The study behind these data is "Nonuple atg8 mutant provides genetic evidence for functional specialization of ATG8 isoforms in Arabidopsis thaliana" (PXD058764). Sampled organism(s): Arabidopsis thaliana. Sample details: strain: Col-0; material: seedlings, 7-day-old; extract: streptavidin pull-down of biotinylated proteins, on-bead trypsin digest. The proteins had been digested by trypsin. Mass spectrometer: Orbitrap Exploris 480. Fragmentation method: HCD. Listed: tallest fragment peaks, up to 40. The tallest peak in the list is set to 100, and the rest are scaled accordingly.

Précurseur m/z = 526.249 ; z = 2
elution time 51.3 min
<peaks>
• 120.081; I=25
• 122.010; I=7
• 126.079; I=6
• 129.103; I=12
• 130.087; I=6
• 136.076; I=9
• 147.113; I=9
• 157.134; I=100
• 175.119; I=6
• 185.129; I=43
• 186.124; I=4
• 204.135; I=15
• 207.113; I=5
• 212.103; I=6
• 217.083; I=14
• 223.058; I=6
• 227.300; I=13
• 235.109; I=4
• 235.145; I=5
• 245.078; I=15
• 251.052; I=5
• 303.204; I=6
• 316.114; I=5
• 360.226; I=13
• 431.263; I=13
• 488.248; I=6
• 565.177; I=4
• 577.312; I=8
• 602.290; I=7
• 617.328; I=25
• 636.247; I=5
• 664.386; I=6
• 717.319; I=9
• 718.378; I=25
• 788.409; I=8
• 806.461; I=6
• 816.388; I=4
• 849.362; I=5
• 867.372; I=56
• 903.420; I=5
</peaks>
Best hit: ALC(mmts)TGEAGVGK, very high, 99%
Elemental formula: C42H74N12O15S2
Explained intensity: 65%
Bond coverage: 8 of 10
Order taken from the database: A1-L2, G5-E6
Matched peaks: 157.134 [a2]; 867.372 [y9]; 185.129 [b2]; 617.328 [y7]; 718.378 [y8]; 204.135 [y2]; 360.226 [y4]; 431.263 [y5]; 129.103 [y1-18]; 147.113 [y1]; 303.204 [y3]; 130.087 [y1-17]; 223.058 [internal C(mmts)T-28]; 849.362 [y9-18]; 316.114 [b3-18]; 251.052 [internal C(mmts)T]; 186.124 [y2-18]